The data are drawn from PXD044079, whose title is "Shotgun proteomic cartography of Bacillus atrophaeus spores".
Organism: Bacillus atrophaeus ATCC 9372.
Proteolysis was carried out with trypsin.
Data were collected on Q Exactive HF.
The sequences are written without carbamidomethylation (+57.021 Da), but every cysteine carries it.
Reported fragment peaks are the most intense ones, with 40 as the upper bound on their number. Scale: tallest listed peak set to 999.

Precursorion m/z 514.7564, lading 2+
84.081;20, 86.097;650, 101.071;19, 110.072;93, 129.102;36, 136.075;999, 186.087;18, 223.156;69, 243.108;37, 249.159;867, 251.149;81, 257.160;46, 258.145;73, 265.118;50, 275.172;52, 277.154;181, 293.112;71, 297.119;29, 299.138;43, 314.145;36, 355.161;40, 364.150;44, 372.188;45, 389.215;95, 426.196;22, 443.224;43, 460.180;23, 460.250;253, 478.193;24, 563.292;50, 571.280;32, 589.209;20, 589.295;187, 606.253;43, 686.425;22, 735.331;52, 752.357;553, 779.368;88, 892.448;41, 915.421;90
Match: LYYEANQK
Conf.: 0.99
Other contenders: n/a
Calculated monoisotopic mass: 1027.4975 Da
Precursor mass error: +0.8 ppm
Explained intensity: 87%
Bond coverage: 6 of 7
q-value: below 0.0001
From protein: Rieske [2Fe-2S] oxygenase (BATR1942_02845, A0ABM5LUR7)
Protein positions: 101-108
Measured neutral mass: 1027.498 Da
Residues whose order the peaks leave open: Q7-K8
Matched peaks:
84.081;20 [immonium K-NH3], 86.097;650 [immonium L/I], 101.071;19 [immonium Q], 110.072;93 [?], 129.102;36 [y1-H2O+], 136.075;999 [immonium Y], 186.087;18 [int AN], 223.156;69 [?], 243.108;37 [int NQ], 249.159;867 [a2+], 251.149;81 [?], 257.160;46 [y2-H2O+], 258.145;73 [y2-NH3+], 265.118;50 [int YE-CO], 275.172;52 [y2+], 277.154;181 [b2+], 293.112;71 [int YE], 297.119;29 [?], 299.138;43 [?], 314.145;36 [int ANQ], 355.161;40 [?], 364.150;44 [int YEA], 372.188;45 [y3-NH3+], 389.215;95 [y3+], 426.196;22 [?], 443.224;43 [y4-NH3+], 460.180;23 [?], 460.250;253 [y4+], 478.193;24 [int YEAN], 563.292;50 [?], 571.280;32 [y5-H2O+], 589.209;20 [?], 589.295;187 [y5+], 606.253;43 [?], 686.425;22 [?], 735.331;52 [y6-NH3+], 752.357;553 [y6+], 779.368;88 [?], 892.448;41 [?], 915.421;90 [y7+]